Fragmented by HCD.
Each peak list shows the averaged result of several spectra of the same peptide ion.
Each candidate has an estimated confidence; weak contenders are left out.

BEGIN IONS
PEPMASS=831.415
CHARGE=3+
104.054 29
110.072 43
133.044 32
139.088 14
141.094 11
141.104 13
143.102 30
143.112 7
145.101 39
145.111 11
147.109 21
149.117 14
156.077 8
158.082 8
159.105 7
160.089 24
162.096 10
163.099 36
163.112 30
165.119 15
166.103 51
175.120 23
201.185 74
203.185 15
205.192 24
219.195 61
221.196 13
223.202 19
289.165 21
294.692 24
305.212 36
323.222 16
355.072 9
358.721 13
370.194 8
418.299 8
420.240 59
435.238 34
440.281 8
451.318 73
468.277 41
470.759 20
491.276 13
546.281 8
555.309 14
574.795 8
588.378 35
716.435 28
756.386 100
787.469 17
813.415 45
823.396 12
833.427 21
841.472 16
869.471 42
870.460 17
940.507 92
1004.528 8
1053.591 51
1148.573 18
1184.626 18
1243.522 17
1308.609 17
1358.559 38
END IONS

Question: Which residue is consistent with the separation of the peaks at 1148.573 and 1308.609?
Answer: The distance between the peaks is 160.036, which fits the residue mass of cysteine (C) with carbamidomethylation, 160.031.

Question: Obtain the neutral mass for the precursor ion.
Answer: M = (m/z − 1.00728) × 3 = 2491.223 Da.

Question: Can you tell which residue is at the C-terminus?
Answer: Lysine, symbol K.

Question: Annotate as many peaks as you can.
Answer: imm(M) 104.054 | imm(H) 110.072 | imm(C(cam)) 133.044 | y2++ 294.692 | cleaved tag 305.212 | y4++ 358.721 | a1 440.281 | y1 451.318 | b1 468.277 | y8++ 546.281 | b2 555.309 | y9++ 574.795 | y2 588.378 | y4 716.435 | b4 756.386 | y5 787.469 | a5 841.472 | b5 869.471 | b5 iso1 870.460 | b6 940.507 | y7 1004.528 | b7 1053.591 | y9 1148.573 | b8 1184.626 | y10 1308.609

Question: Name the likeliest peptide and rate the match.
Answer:
- [iTRAQ8plex]-YSSNIALMC[Carbamidomethyl]GSGC[Carbamidomethyl]AGAHK[iTRAQ8plex]	confident

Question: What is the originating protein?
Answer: Pyruvate dehydrogenase [ubiquinone] (poxB, P07003), residues 200 to 217.

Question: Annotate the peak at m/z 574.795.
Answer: The signal at m/z 574.795 corresponds to y9++, namely the last 9 residues (GSGCAGAHK), charge 2+.

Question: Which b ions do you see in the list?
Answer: b1, b2, b4, b5, b6, b7 and b8.

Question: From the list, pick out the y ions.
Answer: y1, y2, y4, y5, y7, y8, y9 and y10.